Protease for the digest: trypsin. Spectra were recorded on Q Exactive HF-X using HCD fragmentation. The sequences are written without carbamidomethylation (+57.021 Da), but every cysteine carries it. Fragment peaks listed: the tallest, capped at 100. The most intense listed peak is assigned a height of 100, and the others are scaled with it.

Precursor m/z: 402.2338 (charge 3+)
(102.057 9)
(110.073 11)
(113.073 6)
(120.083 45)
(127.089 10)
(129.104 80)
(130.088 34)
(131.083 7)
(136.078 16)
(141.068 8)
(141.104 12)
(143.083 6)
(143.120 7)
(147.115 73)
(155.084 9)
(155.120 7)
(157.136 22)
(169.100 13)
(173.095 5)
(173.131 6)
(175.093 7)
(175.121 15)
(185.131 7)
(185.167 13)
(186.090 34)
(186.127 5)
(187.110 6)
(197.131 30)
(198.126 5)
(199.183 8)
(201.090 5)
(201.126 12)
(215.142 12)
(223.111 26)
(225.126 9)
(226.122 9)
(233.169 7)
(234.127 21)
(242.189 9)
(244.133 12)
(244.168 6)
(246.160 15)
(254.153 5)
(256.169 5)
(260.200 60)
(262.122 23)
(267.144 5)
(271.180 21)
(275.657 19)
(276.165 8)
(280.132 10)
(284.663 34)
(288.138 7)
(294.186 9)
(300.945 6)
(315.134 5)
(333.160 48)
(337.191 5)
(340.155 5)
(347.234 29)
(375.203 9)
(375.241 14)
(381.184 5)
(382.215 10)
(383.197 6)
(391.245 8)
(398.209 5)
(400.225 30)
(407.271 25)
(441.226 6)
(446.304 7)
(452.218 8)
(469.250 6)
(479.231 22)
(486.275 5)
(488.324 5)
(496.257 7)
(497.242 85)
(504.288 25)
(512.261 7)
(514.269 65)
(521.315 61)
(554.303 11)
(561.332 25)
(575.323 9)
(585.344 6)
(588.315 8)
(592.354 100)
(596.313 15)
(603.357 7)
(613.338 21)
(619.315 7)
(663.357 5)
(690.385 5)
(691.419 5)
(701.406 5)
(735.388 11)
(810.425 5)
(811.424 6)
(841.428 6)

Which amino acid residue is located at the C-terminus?
K (lysine).

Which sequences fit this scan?
KAAENVANFLK
Estimated confidence: firm

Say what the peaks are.
102.06 is E immonium, 120.08 is F immonium, 127.09 is b3-H2O++, 129.10 is y1-H2O, 130.09 is y1-NH3, 143.08 is int. AA, 147.12 is y1, 173.10 is int. AE-CO, 186.09 is int. AN, 201.09 is int. AE, 234.13 is int. NF-CO, 242.19 is y2-H2O, 254.15 is b3-NH3, 260.20 is y2, 262.12 is int. NF, 271.18 is b3, 315.13 is int. AEN, 333.16 is int. ANF, 382.22 is b4-H2O, 383.20 is b4-NH3, 400.23 is b4, 407.27 is y3, 486.28 is a5, 496.26 is b5-H2O, 497.24 is b5-NH3, 504.29 is y4-NH3, 514.27 is b5, 521.32 is y4, 575.32 is y5-NH3, 585.34 is a6, 592.35 is y5, 596.31 is b6-NH3, 613.34 is b6, 691.42 is y6